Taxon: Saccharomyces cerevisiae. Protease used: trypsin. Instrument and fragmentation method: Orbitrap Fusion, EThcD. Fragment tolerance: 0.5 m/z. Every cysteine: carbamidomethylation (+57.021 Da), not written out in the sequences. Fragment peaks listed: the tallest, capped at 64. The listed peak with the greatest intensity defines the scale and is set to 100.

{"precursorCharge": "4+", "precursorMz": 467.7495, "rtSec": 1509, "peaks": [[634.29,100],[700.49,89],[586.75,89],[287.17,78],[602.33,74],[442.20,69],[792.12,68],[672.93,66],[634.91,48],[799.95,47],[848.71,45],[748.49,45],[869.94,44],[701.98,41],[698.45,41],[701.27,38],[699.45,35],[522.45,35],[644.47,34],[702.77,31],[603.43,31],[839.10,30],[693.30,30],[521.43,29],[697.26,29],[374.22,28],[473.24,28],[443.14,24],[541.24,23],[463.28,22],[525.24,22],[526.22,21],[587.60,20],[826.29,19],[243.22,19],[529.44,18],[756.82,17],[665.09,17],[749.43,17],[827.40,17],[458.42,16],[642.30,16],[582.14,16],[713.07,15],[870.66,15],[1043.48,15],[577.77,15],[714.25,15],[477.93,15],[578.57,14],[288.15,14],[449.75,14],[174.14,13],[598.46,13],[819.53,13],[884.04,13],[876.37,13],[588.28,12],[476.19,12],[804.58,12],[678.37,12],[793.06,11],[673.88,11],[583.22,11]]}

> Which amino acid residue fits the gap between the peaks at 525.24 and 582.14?
Observed 56.90, residue mass 57.02, matched to glycine (G).

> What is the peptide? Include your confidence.
RISVEEPSKEDGVPPTK (99%)

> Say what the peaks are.
c1: 174.14
c2: 287.17
c3: 374.22
y4: 442.20
b8++: 449.75
c8++: 458.42
precursor-H2O++++: 463.28
c4: 473.24
z9++: 477.93
z10++: 521.43
c9++: 522.45
z5: 525.24
y10++: 529.44
y5: 541.24
y11++: 577.77
z6: 582.14
c10++: 586.75
y6: 598.46
c5: 602.33
z12++: 634.29
y12++: 642.30
c11++: 644.47
c12++: 672.93
z7: 697.26
z14++: 748.49
z15++: 792.12
y15++: 799.95
c15++: 819.53
z8: 826.29
z16++: 848.71
c16++: 869.94
c9: 1043.48

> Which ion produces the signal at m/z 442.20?
m/z 442.20: y4, the last 4 residues (PPTK), charge 1+.

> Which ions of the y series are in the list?
y4, y5, y6, y10, y11, y12 and y15.

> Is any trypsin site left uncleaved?
The sequence shows 2: after R1 and K9.

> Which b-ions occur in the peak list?
b8.